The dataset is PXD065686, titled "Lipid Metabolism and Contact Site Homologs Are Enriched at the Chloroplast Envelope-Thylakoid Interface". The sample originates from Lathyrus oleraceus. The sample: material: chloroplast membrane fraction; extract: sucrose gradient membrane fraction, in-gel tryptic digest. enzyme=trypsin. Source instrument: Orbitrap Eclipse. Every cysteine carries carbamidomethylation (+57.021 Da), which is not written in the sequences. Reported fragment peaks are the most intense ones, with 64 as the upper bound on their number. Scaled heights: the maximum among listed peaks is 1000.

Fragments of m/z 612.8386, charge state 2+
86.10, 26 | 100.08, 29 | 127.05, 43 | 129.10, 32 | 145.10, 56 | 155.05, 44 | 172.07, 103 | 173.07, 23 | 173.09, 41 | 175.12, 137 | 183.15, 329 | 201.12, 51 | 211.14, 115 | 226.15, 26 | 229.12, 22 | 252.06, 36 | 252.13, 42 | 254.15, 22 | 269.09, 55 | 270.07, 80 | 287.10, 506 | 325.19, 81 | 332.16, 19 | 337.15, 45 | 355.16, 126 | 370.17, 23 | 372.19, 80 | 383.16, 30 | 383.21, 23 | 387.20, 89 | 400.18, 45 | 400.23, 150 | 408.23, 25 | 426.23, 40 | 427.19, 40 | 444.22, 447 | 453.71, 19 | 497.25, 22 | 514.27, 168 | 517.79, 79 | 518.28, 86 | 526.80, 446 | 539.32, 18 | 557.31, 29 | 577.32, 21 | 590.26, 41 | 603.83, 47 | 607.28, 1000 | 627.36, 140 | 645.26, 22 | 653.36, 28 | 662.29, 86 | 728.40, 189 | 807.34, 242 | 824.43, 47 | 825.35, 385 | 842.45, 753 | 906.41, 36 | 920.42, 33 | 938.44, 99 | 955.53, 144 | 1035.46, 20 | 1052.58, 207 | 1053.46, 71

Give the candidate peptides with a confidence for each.
ATPINTLNPQR
Match confidence: firm, 99%

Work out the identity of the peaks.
{"175.12": "y1+", "400.23": "y3+", "514.27": "y4+", "627.36": "y5+", "728.40": "y6+", "842.45": "y7+", "955.53": "y8+", "1052.58": "y9+", "526.80": "y9++", "577.32": "y10++", "173.09": "b2+", "383.21": "y3-NH3+", "497.25": "y4-NH3+", "824.43": "y7-H2O+", "517.79": "y9-H2O++", "518.28": "y9-NH3++", "252.13": "b3-H2O+", "145.10": "a2+", "603.83": "p-H2O++", "325.19": "internal-PIN", "426.23": "internal-TPIN", "539.32": "internal-PINTL", "653.36": "internal-PINTLN", "86.10": "imm(L/I)"}

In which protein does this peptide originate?
Protein root UVB sensitive 2 (KIW84_032055, A0A9D5B1Q2, Pisum sativum), residues 254 to 264.

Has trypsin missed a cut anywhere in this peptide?
Count: 0.